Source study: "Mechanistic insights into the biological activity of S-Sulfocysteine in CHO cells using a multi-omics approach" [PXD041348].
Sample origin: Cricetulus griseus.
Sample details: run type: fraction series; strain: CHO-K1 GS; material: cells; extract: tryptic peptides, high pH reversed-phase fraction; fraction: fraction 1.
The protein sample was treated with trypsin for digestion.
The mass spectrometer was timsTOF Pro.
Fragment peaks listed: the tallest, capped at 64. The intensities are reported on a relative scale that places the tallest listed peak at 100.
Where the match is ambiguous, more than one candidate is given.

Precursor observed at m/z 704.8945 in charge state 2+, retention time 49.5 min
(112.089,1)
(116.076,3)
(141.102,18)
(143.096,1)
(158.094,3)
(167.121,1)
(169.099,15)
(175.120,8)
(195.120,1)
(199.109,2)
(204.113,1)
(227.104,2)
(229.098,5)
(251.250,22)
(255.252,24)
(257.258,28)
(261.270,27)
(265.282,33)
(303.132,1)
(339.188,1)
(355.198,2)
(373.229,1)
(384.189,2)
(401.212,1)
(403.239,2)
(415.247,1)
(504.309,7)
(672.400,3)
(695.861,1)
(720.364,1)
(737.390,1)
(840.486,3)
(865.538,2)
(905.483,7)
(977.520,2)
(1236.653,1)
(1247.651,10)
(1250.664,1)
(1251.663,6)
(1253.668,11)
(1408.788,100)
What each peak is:
parent	1408.79
y1	175.12
b3	504.31
y9	905.48
b5	672.40
b7	840.49
y1-NH3	158.09
y3-NH3	384.19
y7-NH3	720.36
y7	737.39
y3	401.21
Top hit: [TMTpro]-GAAPAPAPAPER, 90%
Chemical formula: C56[13C]7H102N16[15N]2O18 | Precursor mass error: -3.6 ppm | Precursor neutral mass: 1407.774 Da